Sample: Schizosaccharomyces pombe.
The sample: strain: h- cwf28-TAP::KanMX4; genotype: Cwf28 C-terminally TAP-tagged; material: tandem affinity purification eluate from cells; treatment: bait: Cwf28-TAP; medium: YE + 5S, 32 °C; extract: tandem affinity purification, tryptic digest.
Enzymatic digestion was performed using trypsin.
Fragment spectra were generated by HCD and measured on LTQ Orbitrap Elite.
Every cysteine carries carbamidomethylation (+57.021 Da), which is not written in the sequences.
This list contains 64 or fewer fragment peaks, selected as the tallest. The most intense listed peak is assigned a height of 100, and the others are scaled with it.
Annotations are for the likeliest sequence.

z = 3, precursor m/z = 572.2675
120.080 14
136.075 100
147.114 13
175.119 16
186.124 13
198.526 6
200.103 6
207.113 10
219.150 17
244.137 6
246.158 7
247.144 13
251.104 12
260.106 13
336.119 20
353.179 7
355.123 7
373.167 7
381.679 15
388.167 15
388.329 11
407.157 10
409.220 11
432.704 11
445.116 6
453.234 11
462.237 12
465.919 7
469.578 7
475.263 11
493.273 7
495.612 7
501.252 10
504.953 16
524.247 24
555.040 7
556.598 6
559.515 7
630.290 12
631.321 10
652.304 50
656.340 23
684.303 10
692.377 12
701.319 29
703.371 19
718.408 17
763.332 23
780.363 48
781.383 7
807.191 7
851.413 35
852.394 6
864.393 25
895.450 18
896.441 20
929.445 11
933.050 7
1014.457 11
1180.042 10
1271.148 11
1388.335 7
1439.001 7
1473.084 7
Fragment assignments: immonium Y 136.075; y1 175.119; internal-AQ 200.103; y2 246.158; b2 260.106; y6-H2O 2+ 381.679; b3 388.167; internal-QDY 407.157; y3 409.220; b4 501.252; y4 524.247; b5 630.290; y5 652.304; b6-NH3 684.303; b6 701.319; y6-NH3 763.332; y6 780.363; y7 851.413; b7 864.393; y8 1014.457
Match: MQQIEAYAQQDYAR (prob. 99%)
Mods: none | Mass error: +1.5 ppm | Matched intensity: 50% | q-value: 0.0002 | Source protein: Pre-mRNA-splicing factor cdc5 (cdc5, P39964) | Residues: 739-752 | Order taken from the database: M1-Q2